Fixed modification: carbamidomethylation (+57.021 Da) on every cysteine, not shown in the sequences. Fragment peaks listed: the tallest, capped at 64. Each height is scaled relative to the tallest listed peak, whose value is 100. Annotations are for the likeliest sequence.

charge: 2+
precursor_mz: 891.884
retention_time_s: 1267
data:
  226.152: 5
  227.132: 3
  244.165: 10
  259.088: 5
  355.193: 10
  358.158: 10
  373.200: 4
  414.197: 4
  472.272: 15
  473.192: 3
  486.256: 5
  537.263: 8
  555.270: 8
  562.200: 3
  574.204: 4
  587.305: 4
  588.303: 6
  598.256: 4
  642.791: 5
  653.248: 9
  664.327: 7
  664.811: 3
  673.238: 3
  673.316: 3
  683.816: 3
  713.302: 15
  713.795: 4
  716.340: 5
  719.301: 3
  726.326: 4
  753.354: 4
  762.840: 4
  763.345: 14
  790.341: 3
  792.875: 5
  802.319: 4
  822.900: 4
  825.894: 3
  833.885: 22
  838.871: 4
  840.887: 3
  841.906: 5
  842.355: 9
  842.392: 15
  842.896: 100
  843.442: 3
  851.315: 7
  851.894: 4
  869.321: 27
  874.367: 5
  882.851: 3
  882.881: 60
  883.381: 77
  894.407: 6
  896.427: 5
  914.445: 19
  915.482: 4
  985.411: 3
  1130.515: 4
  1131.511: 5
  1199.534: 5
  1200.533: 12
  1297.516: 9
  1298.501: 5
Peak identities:
ion	m/z
y2-H2O	226.152
y2	244.165
b2	259.088
y3-H2O	355.193
b3	358.158
y3	373.200
y4	472.272
b4	486.256
b5-H3PO4	555.270
y5	587.305
b5	653.248
y12-H3PO4(2+)	664.327
y12(2+)	713.302
y6	716.340
y13(2+)	762.840
precursor-H3PO4(2+)	842.896
b7-H2O	851.315
b7	869.321
precursor-H2O(2+)	882.881
precursor-NH3(2+)	883.381
y8-H2O	896.427
y8	914.445
y10	1130.515
y10 13C	1131.511
y11-H3PO4	1199.534
y11	1297.516
Call: EEVKS[Phospho]SEPTEDVEPK [99%]
Molecular formula: C71H116N17O34P
Calculated monoisotopic mass: 1781.7608 Da
Bonds covered: 10 of 14
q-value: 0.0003
Taxon: Homo sapiens
Peptide ends: one end was not made by the enzyme

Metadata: The sample was prepared from Homo sapiens. Digested with trypsin. Mass spectrometer: autoflex.